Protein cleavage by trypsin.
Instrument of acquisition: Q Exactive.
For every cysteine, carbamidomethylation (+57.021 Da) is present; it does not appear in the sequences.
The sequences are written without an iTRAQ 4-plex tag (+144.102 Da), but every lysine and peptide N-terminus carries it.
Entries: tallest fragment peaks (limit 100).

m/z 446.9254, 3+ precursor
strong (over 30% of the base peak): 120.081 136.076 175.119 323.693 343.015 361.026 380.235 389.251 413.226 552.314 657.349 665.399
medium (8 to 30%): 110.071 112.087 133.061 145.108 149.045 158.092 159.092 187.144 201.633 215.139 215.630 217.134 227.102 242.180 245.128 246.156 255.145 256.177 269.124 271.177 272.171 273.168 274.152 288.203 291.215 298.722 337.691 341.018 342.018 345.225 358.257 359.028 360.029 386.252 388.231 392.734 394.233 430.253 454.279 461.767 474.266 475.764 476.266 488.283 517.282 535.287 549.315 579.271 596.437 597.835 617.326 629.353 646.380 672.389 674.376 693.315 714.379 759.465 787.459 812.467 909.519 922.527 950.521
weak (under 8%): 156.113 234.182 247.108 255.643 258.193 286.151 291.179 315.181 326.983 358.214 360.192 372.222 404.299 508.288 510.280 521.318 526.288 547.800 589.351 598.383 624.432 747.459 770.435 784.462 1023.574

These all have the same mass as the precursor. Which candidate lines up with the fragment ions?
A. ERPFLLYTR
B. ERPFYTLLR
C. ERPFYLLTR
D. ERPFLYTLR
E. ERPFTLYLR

D, which is ERPFLYTLR. b and y ions that find a matching peak: 12 for A, 11 for B, 12 for C, 17 for D and 11 for E.

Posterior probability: 99%
Fragment annotation: 175.119 = y1+, 288.203 = y2+, 389.251 = y3+, 552.314 = y4+, 665.399 = y5+, 812.467 = y6+, 909.519 = y7+, 274.152 = b1+, 430.253 = b2+, 215.630 = b2++, 674.376 = b4+, 337.691 = b4++, 787.459 = b5+, 394.233 = b5++, 950.521 = b6+, 475.764 = b6++, 526.288 = b7++, 158.092 = y1-NH3+, 271.177 = y2-NH3+, 372.222 = y3-NH3+, 535.287 = y4-NH3+, 413.226 = b2-NH3+, 510.280 = b3-NH3+, 255.643 = b3-NH3++, 657.349 = b4-NH3+, 770.435 = b5-NH3+, 517.282 = b7-H2O++, 246.156 = a1+, 646.380 = a4+, 759.465 = a5+, 922.527 = a6+, 187.144 = int. TL-CO, 215.139 = int. TL, 217.134 = int. PF-CO, 245.128 = int. PF, 358.214 = int. PFL, 112.087 = R-NH3 immonium, 120.081 = F immonium, 136.076 = Y immonium, 145.108 = tag ion, 476.266 = b6++ 13C